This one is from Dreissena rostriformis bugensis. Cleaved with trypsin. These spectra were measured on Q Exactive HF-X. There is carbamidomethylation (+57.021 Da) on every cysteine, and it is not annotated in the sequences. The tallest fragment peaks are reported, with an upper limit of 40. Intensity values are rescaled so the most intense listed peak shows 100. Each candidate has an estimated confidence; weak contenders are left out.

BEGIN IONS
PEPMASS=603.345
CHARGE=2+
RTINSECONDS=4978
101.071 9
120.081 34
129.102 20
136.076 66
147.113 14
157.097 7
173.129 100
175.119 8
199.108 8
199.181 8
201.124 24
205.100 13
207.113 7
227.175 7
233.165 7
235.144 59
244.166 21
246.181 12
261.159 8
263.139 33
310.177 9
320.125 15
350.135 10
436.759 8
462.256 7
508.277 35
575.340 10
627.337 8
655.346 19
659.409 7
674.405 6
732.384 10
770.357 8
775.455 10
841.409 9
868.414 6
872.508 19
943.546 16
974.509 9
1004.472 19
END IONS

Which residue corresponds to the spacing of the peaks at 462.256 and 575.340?
The spacing of 113.084 matches leucine or isoleucine (L/I), whose residue mass is 113.084.

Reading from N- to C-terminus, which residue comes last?
Lysine, K.

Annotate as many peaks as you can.
mz,ion
147.113,y(1) +K
246.181,y(2) +V
462.256,y(4) +TD
575.340,y(5) +L
674.405,y(6) +V
775.455,y(7) +T
872.508,y(8) +P
436.759,y(8)^2+
943.546,y(9) +A
263.139,b(2) +YV
129.102,y(1)-18
235.144,a(2)
627.337,int. PTVLTD
136.076,imm(Y)

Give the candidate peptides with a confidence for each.
YVAPTVLTDVK
Chance of being right: 99%
Not ruled out: none